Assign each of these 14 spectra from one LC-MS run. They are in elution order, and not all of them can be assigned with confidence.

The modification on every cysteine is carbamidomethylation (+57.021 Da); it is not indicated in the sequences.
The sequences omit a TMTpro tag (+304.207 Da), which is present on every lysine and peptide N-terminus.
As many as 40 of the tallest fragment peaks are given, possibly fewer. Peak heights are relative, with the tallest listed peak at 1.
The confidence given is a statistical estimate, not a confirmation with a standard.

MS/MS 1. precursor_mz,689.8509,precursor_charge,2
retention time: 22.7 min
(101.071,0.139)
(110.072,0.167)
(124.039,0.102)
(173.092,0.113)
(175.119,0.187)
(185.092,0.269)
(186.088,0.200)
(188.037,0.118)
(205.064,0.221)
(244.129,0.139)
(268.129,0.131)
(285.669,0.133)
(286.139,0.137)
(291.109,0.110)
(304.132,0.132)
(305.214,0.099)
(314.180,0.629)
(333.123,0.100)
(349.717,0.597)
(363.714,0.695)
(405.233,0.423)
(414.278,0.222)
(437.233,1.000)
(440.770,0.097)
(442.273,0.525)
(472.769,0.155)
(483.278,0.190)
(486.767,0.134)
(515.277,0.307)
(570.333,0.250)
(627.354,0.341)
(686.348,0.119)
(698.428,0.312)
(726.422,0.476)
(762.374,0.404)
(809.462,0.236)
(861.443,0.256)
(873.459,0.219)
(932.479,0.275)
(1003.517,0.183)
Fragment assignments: -
Assignment: no peptide assigned
Measured neutral mass: 1377.687 Da

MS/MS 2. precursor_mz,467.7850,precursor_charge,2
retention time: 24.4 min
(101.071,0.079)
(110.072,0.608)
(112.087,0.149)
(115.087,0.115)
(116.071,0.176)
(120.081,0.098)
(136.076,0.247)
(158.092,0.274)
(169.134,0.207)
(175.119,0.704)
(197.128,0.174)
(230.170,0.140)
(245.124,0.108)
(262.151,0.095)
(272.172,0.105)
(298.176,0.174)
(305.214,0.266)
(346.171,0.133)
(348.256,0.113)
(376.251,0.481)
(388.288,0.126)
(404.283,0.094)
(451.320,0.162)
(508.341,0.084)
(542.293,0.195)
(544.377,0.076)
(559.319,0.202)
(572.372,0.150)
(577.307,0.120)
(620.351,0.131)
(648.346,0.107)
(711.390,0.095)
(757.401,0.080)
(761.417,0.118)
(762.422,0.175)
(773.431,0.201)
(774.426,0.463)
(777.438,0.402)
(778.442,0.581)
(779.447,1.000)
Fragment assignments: -
Assignment: unknown
Measured neutral mass: 933.555 Da

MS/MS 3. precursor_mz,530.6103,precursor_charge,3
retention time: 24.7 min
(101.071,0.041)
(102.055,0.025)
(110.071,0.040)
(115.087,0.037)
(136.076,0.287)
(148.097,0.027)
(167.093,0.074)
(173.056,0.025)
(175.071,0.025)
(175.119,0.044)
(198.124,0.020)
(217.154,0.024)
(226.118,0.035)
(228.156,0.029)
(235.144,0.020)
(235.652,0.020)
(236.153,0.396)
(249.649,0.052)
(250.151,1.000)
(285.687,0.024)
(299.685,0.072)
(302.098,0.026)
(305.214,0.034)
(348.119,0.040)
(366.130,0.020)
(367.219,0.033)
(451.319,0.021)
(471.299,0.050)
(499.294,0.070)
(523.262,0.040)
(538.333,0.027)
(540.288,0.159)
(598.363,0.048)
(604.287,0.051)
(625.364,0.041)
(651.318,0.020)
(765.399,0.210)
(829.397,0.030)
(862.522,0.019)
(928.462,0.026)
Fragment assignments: -
Assignment: no confident match
Measured neutral mass: 1588.809 Da

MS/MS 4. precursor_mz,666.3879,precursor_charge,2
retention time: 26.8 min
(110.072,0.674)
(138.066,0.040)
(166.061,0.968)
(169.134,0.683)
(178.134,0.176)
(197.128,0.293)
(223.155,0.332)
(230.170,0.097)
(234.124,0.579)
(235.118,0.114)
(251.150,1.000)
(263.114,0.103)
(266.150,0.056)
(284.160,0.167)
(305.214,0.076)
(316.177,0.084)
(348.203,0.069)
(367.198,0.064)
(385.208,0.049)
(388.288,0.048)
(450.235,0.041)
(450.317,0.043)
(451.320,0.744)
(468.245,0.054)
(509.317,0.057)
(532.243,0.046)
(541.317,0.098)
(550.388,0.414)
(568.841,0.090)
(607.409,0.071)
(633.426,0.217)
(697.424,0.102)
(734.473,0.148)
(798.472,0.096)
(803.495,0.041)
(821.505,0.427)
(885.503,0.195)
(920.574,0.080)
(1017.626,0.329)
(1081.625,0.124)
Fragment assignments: -
Assignment: no confident match
Measured neutral mass: 1330.761 Da

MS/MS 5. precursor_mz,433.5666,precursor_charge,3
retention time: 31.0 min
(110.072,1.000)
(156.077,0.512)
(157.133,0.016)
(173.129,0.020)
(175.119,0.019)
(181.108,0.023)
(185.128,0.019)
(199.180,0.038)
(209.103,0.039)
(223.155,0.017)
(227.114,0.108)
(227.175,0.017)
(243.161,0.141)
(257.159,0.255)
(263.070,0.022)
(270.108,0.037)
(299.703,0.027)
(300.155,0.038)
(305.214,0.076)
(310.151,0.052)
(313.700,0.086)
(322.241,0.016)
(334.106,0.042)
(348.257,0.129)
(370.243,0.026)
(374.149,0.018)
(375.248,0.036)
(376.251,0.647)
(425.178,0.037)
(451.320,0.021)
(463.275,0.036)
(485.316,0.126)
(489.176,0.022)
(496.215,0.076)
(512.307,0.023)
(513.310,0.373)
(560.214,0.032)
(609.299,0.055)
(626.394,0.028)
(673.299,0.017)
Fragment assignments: -
Assignment: no confident match
Measured neutral mass: 1297.678 Da

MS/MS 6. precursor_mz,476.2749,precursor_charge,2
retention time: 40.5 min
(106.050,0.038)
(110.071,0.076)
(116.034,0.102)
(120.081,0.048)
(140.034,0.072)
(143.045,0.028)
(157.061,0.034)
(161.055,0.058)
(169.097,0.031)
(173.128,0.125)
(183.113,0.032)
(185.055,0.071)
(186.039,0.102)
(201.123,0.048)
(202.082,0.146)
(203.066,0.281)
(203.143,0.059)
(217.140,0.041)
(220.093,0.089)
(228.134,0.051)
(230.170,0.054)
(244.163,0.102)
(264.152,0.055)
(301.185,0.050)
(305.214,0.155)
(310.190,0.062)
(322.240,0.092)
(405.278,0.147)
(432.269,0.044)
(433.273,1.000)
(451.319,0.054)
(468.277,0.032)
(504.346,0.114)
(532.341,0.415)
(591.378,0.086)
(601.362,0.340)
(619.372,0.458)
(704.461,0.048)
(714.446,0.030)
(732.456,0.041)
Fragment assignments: -
Assignment: no peptide assigned
Measured neutral mass: 950.535 Da

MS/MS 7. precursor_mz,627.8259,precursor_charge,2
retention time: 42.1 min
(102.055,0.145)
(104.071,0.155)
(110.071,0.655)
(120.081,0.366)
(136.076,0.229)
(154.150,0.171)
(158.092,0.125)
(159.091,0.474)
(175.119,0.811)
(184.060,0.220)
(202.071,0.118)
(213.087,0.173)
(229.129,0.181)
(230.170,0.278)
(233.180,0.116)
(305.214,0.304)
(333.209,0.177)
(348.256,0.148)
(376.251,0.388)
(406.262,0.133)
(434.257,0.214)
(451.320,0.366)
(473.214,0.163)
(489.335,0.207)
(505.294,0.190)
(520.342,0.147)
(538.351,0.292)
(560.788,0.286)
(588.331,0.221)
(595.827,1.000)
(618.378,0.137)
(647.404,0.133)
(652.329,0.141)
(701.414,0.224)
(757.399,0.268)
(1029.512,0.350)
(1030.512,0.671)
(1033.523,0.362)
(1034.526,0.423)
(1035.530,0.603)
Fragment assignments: 175.119 = y1+ +R, 434.257 = b1+ +E, 505.294 = b2+ +A, 652.329 = b3+ +M[+15.9949], 158.092 = y1-NH3+, 473.214 = y3-NH3+, 757.399 = y6-CH4SO+, 588.331 = b3-CH4SO+, 701.414 = b4-CH4SO+, 406.262 = a1+, 595.827 = precursor-CH4SO++, 102.055 = immonium E, 159.091 = immonium W, 305.214 = cleaved tag
Assignment: EAM[+15.9949]LWER - fairly high
Calculated monoisotopic mass: 1253.6399 Da; Share of listed intensity explained: 38%; Backbone bonds with an ion: 4 of 6; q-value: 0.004; Measured neutral mass: 1253.637 Da

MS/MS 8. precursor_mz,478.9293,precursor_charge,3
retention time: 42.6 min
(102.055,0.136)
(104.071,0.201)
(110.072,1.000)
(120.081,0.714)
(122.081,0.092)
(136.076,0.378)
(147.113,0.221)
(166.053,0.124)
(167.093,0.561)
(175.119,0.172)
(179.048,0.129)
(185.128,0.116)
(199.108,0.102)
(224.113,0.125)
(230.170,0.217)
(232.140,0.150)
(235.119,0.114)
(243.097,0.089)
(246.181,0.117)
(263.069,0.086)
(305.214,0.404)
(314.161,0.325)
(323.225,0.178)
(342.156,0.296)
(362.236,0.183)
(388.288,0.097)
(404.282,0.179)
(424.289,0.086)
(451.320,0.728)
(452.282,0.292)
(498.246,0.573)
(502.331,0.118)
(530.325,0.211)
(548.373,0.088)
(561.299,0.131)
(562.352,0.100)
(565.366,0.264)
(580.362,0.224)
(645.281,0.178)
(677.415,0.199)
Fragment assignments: -
Assignment: no peptide assigned
Measured neutral mass: 1433.766 Da

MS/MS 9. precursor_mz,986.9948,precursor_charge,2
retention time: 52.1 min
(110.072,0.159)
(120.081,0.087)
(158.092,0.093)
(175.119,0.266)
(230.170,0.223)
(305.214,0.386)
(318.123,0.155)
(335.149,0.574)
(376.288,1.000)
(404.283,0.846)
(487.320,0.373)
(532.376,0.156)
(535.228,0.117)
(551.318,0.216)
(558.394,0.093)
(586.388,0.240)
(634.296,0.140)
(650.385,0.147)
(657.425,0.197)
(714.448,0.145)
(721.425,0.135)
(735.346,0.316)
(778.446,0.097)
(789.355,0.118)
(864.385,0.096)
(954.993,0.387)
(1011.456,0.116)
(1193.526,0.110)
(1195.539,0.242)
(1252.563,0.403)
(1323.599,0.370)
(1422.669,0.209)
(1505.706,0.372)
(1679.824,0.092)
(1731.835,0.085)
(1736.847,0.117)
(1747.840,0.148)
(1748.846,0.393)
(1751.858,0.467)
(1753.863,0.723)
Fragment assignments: -
Assignment: no reliable match
Measured neutral mass: 1971.975 Da

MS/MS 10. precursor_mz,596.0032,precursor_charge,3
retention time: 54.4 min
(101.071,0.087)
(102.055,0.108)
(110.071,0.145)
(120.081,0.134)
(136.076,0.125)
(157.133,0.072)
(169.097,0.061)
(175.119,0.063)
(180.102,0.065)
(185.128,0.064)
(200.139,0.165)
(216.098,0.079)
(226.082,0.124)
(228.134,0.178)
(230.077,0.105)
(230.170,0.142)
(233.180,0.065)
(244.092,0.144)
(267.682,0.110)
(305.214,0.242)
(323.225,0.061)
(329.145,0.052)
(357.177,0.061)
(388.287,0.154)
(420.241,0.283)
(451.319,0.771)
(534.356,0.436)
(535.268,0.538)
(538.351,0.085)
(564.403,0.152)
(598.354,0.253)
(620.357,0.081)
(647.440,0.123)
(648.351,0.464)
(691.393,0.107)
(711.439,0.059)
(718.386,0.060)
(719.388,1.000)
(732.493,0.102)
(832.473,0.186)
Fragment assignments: -
Assignment: no confident match
Measured neutral mass: 1784.988 Da

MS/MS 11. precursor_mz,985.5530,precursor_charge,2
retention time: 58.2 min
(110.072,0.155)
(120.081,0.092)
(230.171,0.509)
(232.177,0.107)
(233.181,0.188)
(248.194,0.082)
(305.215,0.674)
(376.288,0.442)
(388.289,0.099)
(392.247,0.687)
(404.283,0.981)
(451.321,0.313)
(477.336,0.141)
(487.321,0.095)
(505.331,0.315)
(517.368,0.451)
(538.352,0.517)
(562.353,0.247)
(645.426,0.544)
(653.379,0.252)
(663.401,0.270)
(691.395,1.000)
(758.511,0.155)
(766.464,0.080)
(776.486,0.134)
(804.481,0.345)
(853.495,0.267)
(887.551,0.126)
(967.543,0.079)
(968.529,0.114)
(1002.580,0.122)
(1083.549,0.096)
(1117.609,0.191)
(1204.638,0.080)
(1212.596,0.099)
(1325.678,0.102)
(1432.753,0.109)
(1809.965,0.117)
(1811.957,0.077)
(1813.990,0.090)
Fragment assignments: 451.321 = y1+ +K, 538.352 = y2+ +S, 653.379 = y3+ +D, 766.464 = y4+ +L, 853.495 = y5+ +S, 968.529 = y6+ +D, 1083.549 = y7+ +D, 1212.596 = y8+ +E, 1325.678 = y9+ +L, 404.283 = b1+ +V, 517.368 = b2+ +L, 645.426 = b3+ +Q, 758.511 = b4+ +L, 887.551 = b5+ +E, 1002.580 = b6+ +D, 1117.609 = b7+ +D, 1204.638 = b8+ +S, 1432.753 = b10+ +LD, 376.288 = a1+, 305.215 = cleaved tag
Assignment: VLQLEDDSLDSK - high
Calculated monoisotopic mass: 1969.0865 Da; Share of listed intensity explained: 54%; Backbone bonds with an ion: 11 of 11; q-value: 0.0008; Organism: Homo sapiens; Measured neutral mass: 1969.091 Da

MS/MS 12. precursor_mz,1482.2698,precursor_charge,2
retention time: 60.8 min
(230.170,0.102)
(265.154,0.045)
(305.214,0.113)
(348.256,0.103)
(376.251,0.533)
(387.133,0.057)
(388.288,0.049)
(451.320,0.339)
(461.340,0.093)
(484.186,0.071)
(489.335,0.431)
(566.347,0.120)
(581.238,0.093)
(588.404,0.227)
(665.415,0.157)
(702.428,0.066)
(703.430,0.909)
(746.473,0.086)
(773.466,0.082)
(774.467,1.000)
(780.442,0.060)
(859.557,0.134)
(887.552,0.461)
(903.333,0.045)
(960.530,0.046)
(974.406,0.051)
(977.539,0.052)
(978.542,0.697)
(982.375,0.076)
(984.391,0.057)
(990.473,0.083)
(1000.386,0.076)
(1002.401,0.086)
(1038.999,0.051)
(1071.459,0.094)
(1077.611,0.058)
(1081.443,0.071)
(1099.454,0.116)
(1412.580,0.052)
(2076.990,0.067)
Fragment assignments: 451.320 = y1+ +K, 566.347 = y2+ +D, 665.415 = y3+ +V, 780.442 = y4+ +D, 978.542 = y6+ +PT, 1077.611 = y7+ +V, 990.473 = y15++, 2076.990 = y16+ +P, 1038.999 = y16++, 376.251 = b1+ +A, 489.335 = b2+ +I, 588.404 = b3+ +V, 703.430 = b4+ +D, 774.467 = b5+ +A, 887.552 = b6+ +L, 960.530 = y6-H2O+, 348.256 = a1+, 461.340 = a2+, 746.473 = a5+, 859.557 = a6+, 387.133 = int(PCE), 484.186 = int(PPCE), 581.238 = int(PPPCE), 305.214 = cleaved tag
Assignment: AIVDALPPPCESACTVPTDVDK - high
Calculated monoisotopic mass: 2962.5277 Da; Share of listed intensity explained: 84%; Backbone bonds with an ion: 13 of 21; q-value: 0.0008; Organism: Homo sapiens; Measured neutral mass: 2962.525 Da

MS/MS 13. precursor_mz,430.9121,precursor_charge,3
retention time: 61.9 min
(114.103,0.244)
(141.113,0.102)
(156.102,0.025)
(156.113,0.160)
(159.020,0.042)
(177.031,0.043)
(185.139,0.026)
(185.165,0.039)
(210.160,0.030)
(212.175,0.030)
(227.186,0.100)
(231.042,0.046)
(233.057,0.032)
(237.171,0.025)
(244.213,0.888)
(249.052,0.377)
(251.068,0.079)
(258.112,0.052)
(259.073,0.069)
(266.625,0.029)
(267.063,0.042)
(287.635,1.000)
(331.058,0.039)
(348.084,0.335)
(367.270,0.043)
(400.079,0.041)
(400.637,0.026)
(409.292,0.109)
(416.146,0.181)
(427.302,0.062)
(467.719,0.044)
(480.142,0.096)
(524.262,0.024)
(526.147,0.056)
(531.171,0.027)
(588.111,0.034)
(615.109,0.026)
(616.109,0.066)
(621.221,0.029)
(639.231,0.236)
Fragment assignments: -
Assignment: unknown
Measured neutral mass: 1289.714 Da

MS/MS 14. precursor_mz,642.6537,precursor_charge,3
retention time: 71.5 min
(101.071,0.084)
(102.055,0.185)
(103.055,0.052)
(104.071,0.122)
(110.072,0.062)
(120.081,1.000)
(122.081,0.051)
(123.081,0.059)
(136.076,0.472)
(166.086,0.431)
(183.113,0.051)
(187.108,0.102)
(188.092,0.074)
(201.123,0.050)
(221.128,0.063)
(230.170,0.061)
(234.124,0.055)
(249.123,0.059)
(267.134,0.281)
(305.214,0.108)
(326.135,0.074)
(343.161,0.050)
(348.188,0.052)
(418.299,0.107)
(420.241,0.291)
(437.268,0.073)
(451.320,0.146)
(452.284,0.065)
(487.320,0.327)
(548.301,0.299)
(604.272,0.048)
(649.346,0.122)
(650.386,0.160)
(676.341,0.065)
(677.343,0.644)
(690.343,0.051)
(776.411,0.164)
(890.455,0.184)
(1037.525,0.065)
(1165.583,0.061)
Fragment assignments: -
Assignment: unassigned
Measured neutral mass: 1924.939 Da

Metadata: The sample was sourced from Homo sapiens. PC3 cells treated with gemfibrozil or DMSO, heat-challenged at several temperatures, soluble proteins digested, TMT16 labelled and pooled per temperature, fractionated offline, analysed on a Q Exactive. Conditions of this sample: strain: PC3; fraction: 7. Proteolysis was carried out with trypsin. Fragment spectra were generated by HCD and measured on Q Exactive.